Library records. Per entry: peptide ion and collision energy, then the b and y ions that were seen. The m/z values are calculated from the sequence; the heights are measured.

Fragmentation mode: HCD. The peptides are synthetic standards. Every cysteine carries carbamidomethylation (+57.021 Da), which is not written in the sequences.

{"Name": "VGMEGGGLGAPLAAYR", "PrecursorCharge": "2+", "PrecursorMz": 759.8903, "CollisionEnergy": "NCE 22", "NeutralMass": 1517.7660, "moz": [175.119, 288.138, 338.182, 409.219, 417.180, 474.202, 480.257, 531.223, 588.245, 593.341, 616.325, 681.845, 690.393, 701.329, 710.356, 758.350, 761.430, 818.452, 829.387, 931.536, 988.557, 1039.524, 1045.579, 1102.600, 1110.561, 1181.598, 1231.643, 1344.662], "intensity": [6, 5, 11, 12, 20, 5, 7, 5, 7, 1, 12, 14, 77, 37, 8, 10, 24, 100, 31, 17, 16, 3, 17, 37, 6, 4, 7, 2], "annotation": ["y1", "b3", "y2", "y3", "b4", "b5", "y4", "b6", "b7", "y5", "y13^2", "y14^2", "y6", "b8", "y15^2", "b9", "y7", "y8", "b10", "y9", "y10", "b12", "y11", "y12", "b13", "b14", "y13", "b15"]}

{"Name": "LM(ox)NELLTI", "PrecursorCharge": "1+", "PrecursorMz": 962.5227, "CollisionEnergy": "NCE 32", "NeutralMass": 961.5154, "moz": [233.150, 261.127, 375.170, 504.212, 617.296, 730.380, 831.428], "intensity": [4, 35, 27, 100, 38, 9, 4], "annotation": ["y2", "b2", "b3", "b4", "b5", "b6", "b7"]}

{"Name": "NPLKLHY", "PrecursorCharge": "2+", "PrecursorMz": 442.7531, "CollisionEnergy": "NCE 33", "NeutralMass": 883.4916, "moz": [182.081, 212.103, 319.140, 325.187, 337.205, 352.216, 385.732, 432.224, 560.319, 566.366, 673.403, 703.425, 770.456], "intensity": [22, 7, 56, 8, 4, 2, 100, 24, 32, 3, 38, 2, 24], "annotation": ["y1", "b2", "y2", "b3", "y5^2", "b6^2", "y6^2", "y3", "y4", "b5", "y5", "b6", "y6"]}

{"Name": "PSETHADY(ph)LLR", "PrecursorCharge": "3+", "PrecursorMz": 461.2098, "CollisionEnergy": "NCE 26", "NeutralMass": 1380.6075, "moz": [175.119, 185.092, 276.624, 288.203, 312.143, 369.656, 401.287, 415.182, 415.694, 484.223, 491.171, 534.747, 552.241, 599.269, 642.785, 644.317, 759.344, 830.381, 967.440, 1068.487], "intensity": [5, 3, 11, 2, 3, 4, 1, 1, 5, 14, 4, 15, 2, 8, 100, 6, 13, 16, 2, 1], "annotation": ["y1", "b2", "b5^2", "y2", "b6^2", "b7^2", "y3", "b4", "y6^2", "y7^2", "b8^2", "y8^2", "b5", "y9^2", "y10^2", "y4", "y5", "y6", "y7", "y8"]}

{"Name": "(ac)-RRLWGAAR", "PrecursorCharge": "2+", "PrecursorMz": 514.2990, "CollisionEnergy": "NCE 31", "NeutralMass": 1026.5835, "moz": [175.119, 199.119, 246.156, 355.220, 374.215, 415.243, 427.243, 560.294, 673.378, 829.479, 853.479], "intensity": [100, 51, 8, 18, 14, 46, 11, 21, 59, 35, 28], "annotation": ["y1", "b1", "y2", "b2", "y4", "y7^2", "b7^2", "y5", "y6", "y7", "b7"]}

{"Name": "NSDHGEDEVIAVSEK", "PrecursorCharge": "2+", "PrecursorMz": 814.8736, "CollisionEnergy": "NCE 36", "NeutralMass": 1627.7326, "moz": [147.113, 202.082, 276.155, 317.109, 363.187, 442.654, 454.168, 462.256, 492.189, 511.190, 533.293, 548.731, 584.249, 640.232, 646.377, 656.823, 714.336, 745.445, 755.259, 757.852, 874.488, 884.302, 983.370, 989.515, 1096.454, 1118.558, 1167.491, 1175.579, 1266.560, 1312.638], "intensity": [49, 11, 21, 2, 95, 7, 18, 32, 8, 13, 36, 3, 3, 14, 14, 21, 9, 5, 26, 4, 5, 61, 100, 6, 32, 4, 31, 21, 5, 3], "annotation": ["y1", "b2", "y2", "b3", "y3", "b8^2", "b4", "y4", "b9^2", "b5", "y5", "b10^2", "b11^2", "b6", "y6", "y12^2", "y13^2", "y7", "b7", "y14^2", "y8", "b8", "b9", "y9", "b10", "y10", "b11", "y11", "b12", "y12"]}